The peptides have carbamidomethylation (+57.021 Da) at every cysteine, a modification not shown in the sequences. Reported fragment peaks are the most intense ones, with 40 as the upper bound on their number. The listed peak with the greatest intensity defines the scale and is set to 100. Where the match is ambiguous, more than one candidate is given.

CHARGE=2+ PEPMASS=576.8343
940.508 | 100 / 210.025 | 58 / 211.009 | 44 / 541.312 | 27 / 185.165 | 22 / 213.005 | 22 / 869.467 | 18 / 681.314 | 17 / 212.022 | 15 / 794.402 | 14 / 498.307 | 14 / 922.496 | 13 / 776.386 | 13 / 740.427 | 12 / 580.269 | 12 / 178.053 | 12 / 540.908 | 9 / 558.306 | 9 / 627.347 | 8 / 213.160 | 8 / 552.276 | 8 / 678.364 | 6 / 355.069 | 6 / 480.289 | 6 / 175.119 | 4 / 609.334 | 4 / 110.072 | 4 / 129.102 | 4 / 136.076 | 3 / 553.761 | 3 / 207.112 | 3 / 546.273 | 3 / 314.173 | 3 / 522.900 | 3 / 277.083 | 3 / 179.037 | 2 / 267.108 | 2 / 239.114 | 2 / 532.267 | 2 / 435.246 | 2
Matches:
1. VIAEIEHTLK, very high, 99%
Chemical formula: C52H89N13O16
Error: -0.8 ppm
Matched intensity: 43%
Backbone bonds with an ion: 5 of 9
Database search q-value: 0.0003
Measured neutral mass: 1151.654 Da
Ion assignments:
mz,ion
110.07,imm H
129.10,y1-H2O
185.17,a2
213.16,b2
239.11,internal HT
267.11,internal EH
314.17,y5++
435.25,y7++
480.29,y4-H2O
498.31,y4
609.33,y5-H2O
627.35,y5
740.43,y6
869.47,y7
922.50,y8-H2O
940.51,y8

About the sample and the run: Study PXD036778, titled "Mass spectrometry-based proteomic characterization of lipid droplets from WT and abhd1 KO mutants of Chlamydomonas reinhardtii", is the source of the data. Source organism: Chlamydomonas reinhardtii. Lipid droplets isolated by sucrose gradient flotation from French-press lysed N-starved cells, detergent and salt washed, trypsin digested, nanoLC-MS/MS on Q Exactive HF, label-free. The sample: material: isolated lipid droplets; treatment: nitrogen starvation; genotype: wild type. Digest: trypsin. MS used: Q Exactive HF.